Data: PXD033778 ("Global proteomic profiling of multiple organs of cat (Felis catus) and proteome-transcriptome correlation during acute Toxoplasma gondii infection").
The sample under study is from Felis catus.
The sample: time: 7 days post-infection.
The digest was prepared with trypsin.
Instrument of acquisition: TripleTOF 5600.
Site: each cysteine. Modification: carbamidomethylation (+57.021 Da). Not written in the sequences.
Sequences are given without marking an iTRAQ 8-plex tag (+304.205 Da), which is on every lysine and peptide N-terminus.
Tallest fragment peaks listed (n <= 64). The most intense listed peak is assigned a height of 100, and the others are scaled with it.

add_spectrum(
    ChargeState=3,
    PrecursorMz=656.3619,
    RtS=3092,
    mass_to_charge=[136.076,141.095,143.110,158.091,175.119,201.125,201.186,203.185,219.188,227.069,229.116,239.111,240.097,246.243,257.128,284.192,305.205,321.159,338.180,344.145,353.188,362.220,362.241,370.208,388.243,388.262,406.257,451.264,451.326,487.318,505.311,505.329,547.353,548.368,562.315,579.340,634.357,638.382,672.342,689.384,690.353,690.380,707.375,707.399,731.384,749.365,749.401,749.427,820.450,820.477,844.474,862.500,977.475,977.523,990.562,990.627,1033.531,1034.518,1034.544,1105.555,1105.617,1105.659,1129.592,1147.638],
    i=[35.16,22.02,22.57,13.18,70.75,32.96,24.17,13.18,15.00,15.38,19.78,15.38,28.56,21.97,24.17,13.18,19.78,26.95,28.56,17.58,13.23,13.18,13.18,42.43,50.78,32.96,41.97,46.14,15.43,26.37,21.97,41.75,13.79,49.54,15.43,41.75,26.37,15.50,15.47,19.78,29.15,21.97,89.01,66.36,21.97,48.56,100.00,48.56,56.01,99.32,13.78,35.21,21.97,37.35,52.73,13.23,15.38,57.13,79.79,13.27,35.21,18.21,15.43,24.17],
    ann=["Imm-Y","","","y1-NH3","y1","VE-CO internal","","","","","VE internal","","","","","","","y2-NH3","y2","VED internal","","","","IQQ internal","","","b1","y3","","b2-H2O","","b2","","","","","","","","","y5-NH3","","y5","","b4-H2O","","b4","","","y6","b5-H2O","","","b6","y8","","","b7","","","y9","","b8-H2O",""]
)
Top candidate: TVEDLDGLIQQIYR (0.99)
Formula: C80[13C]7H143N22[15N]O28
Mass error: -2.0 ppm
Bond coverage: 11 of 13
Source protein: C2H2 AKAP95-type domain-containing protein (AKAP8L, A0ABI7ZZF4)
Neutral mass: 1966.064 Da